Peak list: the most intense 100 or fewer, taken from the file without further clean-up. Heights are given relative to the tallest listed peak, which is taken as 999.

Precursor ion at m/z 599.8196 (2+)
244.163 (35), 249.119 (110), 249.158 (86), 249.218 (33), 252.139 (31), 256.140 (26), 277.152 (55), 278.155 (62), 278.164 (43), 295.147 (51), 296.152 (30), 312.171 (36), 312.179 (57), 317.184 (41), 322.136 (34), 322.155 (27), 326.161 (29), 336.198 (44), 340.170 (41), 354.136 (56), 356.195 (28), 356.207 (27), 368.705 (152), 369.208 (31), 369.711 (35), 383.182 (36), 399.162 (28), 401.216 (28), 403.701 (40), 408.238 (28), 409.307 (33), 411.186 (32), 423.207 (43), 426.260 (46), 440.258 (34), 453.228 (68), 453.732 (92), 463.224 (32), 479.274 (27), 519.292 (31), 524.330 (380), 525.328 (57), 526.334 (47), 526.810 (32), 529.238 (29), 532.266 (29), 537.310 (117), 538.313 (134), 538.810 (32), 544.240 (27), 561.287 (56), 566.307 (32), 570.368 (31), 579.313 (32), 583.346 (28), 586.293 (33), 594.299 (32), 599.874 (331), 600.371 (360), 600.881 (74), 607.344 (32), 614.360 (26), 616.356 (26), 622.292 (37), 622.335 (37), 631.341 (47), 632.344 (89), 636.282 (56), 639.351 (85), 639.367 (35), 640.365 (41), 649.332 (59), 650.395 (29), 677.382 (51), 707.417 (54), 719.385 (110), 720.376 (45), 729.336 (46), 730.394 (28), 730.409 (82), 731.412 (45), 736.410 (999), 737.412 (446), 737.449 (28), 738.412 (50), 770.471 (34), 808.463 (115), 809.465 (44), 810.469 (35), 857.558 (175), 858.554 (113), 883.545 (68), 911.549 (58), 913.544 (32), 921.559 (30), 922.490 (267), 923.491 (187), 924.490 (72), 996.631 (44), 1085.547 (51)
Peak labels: 249.158 (a2), 277.152 (b2), 295.147 (y2-NH3), 312.179 (y2), 368.705 (y6^2), 369.208 (y6^2 isotope), 399.162 (int(WPD)), 408.238 (y3-NH3), 453.228 (y7-NH3^2), 463.224 (b3), 524.330 (y4), 622.335 (y5-NH3), 639.351 (y5), 719.385 (y6-NH3), 736.410 (y6), 737.412 (y6 isotope), 738.412 (y6 2nd isotope), 922.490 (y7), 923.491 (y7 isotope), 924.490 (y7 2nd isotope), 1085.547 (y8)
Candidate sequences:
- IYWPDVIHR [99%]
Mass error: -4.0 ppm
Explained intensity: 43%
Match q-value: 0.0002
Protein: Ribonuclease T2-B (Rnaset2b, C0HKG6)
Protein positions: 99-107
Measured neutral mass: 1197.625 Da
Order not shown by the fragments: V6-I7, H8-R9

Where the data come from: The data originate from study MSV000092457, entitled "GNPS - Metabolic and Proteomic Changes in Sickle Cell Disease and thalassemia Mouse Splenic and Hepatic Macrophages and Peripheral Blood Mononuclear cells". The analysed material came from Mus musculus. The sample: material: spleen macrophages; health: beta-thalassemia; genotype: Hbbth3/+ (heterozygous beta1/beta2 globin deletion). The digesting enzyme was trypsin. The mass spectrometer was timsTOF Pro 2.